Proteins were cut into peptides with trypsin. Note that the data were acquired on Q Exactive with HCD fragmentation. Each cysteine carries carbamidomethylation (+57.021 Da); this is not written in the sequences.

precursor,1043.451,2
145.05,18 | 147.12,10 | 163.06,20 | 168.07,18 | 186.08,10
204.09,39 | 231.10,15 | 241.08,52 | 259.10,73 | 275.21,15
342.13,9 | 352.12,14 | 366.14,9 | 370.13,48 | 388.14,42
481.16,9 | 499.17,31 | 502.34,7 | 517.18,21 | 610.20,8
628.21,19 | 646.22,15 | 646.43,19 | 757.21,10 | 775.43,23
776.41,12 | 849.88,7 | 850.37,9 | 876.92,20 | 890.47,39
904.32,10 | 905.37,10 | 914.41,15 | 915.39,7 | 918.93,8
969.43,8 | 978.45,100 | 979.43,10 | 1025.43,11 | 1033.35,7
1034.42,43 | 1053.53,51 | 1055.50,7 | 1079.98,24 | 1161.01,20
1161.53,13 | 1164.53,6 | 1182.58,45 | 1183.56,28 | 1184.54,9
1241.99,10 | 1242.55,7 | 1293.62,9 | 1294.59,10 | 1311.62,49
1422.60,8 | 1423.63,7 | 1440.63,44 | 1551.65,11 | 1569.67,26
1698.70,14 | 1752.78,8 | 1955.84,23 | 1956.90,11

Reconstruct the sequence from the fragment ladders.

The neutral mass of the precursor (m/z 1043.451, 2+) is 2084.887 Da.

Reading the y ions from the C-terminus, with water plus a proton (19.018) as the start:
y1 147.12: +128.10 = K
y2 275.21: +128.09 = K
y4 502.34: +227.13 = a mass that would fit A + R, or L/I + N, or Q + V
y 775.43: +273.09 = a gap (residues unknown)
y 890.47: +115.04 = D
y 1053.53: +163.06 = Y
y 1182.58: +129.05 = E
y 1311.62: +129.04 = E
MH+ - last y ion: 774.27 = a gap (residues unknown)

The b ions, taken from the N-terminus, build up from a proton (1.007):
b2 259.10: +258.09 = a mass that would fit E + E
b3 388.14: +129.04 = E
b4 517.18: +129.04 = E
b5 646.22: +129.04 = E
b7 904.32: +258.10 = a mass that would fit E + E
b8 1033.35: +129.03 = E

b 646.22 plus y 1311.62 differs from the neutral mass plus two protons by 129.06 = E

That gives <gap 258.09>EEEEEEYD<gap 273.09><gap 227.13>KK; these steps do not settle the rest.

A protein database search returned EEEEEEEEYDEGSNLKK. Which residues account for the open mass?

EE weighs 258.085, for the gap of 258.09.
EGS weighs 273.096, for the gap of 273.09.
NL weighs 227.127, for the gap of 227.13.
Peptide mass: 2084.855 Da (calculated).

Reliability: confident
Identified fragments:
  147.12 y1
  275.21 y2
  502.34 y4
  775.43 y7
  890.47 y8
  1053.53 y9
  1182.58 y10
  1311.62 y11
  1440.63 y12
  1569.67 y13
  1698.70 y14
  849.88 y14^2
  914.41 y15^2
  259.10 b2
  388.14 b3
  517.18 b4
  646.22 b5
  904.32 b7
  1033.35 b8
  1164.53 y10-H2O
  1293.62 y11-H2O
  1294.59 y11-NH3
  1423.63 y12-NH3
  1551.65 y13-H2O
  905.37 y15-H2O^2
  241.08 b2-H2O
  370.13 b3-H2O
  499.17 b4-H2O
  628.21 b5-H2O
  231.10 a2
  1034.42 precursor-H2O^2
  850.37 y14^2 isotope